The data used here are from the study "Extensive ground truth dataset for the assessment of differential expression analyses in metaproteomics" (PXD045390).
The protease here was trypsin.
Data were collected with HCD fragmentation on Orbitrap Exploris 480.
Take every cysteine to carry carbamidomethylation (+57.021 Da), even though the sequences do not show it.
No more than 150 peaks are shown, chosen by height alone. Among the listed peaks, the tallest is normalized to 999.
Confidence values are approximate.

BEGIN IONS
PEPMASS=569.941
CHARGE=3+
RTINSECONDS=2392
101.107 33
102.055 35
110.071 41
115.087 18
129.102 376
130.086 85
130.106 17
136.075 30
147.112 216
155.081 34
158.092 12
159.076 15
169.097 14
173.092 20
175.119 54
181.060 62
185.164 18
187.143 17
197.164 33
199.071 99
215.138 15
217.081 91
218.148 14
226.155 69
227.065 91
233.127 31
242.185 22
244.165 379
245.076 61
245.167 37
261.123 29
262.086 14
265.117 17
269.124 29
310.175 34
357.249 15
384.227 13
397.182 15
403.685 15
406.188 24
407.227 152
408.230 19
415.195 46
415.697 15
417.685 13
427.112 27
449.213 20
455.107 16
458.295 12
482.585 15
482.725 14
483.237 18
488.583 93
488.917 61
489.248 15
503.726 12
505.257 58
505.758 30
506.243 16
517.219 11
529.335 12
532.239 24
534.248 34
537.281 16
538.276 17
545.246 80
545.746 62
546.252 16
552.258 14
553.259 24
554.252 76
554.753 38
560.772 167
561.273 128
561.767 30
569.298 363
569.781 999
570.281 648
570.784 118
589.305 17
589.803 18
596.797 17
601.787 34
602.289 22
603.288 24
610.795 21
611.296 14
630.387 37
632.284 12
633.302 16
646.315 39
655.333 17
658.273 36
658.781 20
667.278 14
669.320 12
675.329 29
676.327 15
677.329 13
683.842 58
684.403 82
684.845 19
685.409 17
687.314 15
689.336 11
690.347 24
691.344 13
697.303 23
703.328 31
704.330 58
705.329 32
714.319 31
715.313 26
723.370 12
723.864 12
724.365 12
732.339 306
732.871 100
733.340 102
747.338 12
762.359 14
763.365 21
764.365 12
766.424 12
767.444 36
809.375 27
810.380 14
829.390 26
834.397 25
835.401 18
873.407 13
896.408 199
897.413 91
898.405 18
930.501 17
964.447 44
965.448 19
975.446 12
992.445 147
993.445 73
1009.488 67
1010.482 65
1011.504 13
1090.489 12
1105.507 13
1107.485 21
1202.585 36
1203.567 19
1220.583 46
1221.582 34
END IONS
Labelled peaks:
147.112,y1 +K
244.165,y2 +P
357.249,y3 +I
458.295,y4 +T
529.335,y5 +A
630.387,y6 +T
767.444,y7 +H
384.227,y7²⁺
930.501,y8 +Y
655.333,y11²⁺ +NQH
683.842,y12²⁺ +G
488.583,y13³⁺ +P
245.076,b2 +ED
129.102,y1-H2O
130.086,y1-NH3
226.155,y2-H2O
589.305,y10-H2O²⁺
589.803,y10-NH3²⁺
675.329,y12-NH3²⁺
723.370,y13-H2O²⁺
227.065,b2-H2O
667.278,b12-H2O²⁺
102.055,a1
217.081,a2
269.124,internal PGN
397.182,internal PGNQ
697.303,internal PGNQHY
101.107,immonium K
110.071,immonium H
136.075,immonium Y
130.106,y1-H2O iso1
245.167,y2 iso1
488.917,y13³⁺ iso1
489.248,y13³⁺ iso2
Best hit: EDPGNQHYHTATIPK - almost certain
Modified residues: none
Elemental formula: C74H110N22O25
Share of listed intensity explained: 25%
Cleavages seen: 11 of 14
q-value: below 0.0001
Stretches of unproven order: E1-D2, N5-H7
Another precursor seems to contribute: EYRGPEPYK (2+, m/z 569.78): y2 310.175, y3 407.227, b3 449.213, b5 603.288, y6 690.347, b8 992.445